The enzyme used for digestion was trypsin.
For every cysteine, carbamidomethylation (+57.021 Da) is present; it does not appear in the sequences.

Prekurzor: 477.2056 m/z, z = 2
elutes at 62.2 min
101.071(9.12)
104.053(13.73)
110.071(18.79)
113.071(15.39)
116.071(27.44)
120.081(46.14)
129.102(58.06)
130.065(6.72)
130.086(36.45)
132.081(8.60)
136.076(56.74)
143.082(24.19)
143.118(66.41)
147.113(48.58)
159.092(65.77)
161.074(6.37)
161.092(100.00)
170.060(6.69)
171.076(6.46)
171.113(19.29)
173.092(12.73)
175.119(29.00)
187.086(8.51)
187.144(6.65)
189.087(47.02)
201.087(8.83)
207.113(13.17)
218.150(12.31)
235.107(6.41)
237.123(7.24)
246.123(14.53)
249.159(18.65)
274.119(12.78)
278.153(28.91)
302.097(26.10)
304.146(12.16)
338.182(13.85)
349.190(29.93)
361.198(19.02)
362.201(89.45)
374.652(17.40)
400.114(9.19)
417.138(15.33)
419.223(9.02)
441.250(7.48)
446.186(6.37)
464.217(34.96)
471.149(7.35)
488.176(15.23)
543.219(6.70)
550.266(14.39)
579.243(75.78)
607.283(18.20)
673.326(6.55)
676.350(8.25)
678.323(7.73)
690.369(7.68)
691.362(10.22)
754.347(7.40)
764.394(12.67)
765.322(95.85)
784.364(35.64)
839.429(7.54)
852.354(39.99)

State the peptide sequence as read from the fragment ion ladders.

A neutral mass of 952.397 Da follows from the precursor at m/z 477.2056 with charge 2+.

y series, C-terminal end first, starting from the mass of water plus a proton (19.018):
y1 147.113: +128.095 = K
y2 278.153: +131.040 = M
y3 349.190: +71.037 = A
y4 464.217: +115.027 = D
y5 579.243: +115.026 = D
y6 765.322: +186.079 = W
y7 852.354: +87.032 = S
The last y ion falls 101.05 short of MH+, which corresponds to T

Result: TSWDDAMK, 952.396 Da (calculated).

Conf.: high
Peak identities: 104.053: M immonium, 129.102: y1-H2O, 130.086: y1-NH3, 147.113: y1, 159.092: W immonium, 161.092: a2, 171.076: b2-H2O, 189.087: b2, 246.123: internal-SW-CO, 274.119: internal-SW, 278.153: y2, 302.097: internal-DDA, 349.190: y3, 374.652: y6-NH3 2+, 417.138: internal-WDD, 464.217: y4, 488.176: internal-WDDA, 579.243: y5, 765.322: y6, 852.354: y7